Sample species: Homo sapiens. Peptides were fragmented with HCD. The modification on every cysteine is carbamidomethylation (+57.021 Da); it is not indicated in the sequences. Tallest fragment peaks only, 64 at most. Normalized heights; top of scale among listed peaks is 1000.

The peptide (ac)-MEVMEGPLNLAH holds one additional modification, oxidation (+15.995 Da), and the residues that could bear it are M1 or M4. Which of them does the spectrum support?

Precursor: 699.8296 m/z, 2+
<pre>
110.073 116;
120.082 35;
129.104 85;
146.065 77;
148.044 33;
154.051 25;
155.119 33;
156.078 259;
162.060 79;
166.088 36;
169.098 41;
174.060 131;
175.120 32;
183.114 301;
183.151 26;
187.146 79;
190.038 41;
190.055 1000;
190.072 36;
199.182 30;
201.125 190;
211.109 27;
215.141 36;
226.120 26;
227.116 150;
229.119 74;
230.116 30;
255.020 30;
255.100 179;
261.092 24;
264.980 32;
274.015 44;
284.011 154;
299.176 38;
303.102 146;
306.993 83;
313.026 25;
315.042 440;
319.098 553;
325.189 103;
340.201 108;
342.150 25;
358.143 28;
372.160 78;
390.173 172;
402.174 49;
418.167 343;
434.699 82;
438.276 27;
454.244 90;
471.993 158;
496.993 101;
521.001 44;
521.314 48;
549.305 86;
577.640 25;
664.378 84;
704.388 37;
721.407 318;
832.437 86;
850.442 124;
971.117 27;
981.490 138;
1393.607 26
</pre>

The evidence from b1 at 190.055, b2 at 319.098 and b3 at 418.167 fits M1 and not M4. The site of modification is M1; the peptide is (ac)-M(ox)EVMEGPLNLAH.

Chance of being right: 99%
Marked peaks: 156.078 (y1), 227.116 (y2), 340.201 (y3), 454.244 (y4), 664.378 (y6), 721.407 (y7), 850.442 (y8), 981.490 (y9), 190.055 (b1), 319.098 (b2), 418.167 (b3), 832.437 (y8-H2O), 255.100 (b2-CH4SO), 162.060 (a1), 390.173 (a3), 201.125 (int(EV-CO)), 211.109 (int(EV-H2O)), 229.119 (int(EV)), 261.092 (int(ME)), 299.176 (int(NLA)), 325.189 (int(PLN)), 438.276 (int(PLNL)), 110.073 (H immonium)